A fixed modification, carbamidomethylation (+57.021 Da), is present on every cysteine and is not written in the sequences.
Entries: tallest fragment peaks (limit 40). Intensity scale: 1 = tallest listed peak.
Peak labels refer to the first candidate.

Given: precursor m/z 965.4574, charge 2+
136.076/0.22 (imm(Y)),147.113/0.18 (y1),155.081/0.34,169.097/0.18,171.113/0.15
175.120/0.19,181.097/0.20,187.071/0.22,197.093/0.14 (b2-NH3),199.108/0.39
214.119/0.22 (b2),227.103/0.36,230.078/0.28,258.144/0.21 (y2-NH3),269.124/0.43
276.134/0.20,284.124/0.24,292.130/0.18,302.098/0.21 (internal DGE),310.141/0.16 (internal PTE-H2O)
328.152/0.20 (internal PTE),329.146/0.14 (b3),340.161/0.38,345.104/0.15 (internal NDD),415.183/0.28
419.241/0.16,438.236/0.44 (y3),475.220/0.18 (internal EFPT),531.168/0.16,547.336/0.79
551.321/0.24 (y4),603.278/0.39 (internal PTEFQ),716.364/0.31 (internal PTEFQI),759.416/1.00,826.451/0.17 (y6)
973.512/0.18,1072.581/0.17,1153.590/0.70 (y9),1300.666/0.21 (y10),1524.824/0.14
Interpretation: VNDDGEFPTEFQIYQK (prob. 0.99)
PTMs: none
Explained intensity: 40%
Protein: VWFA domain-containing protein (COL6A6, A0ABI7ZNB0)
Position in protein: 1246-1261
Organism: Felis catus
Neutral mass: 1928.900 Da

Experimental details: Sample from Felis catus. Conditions of this sample: material: brain tissue; health: healthy. Peptides were generated by digestion with trypsin. Precursors were fragmented using HCD; instrument: Q Exactive HF.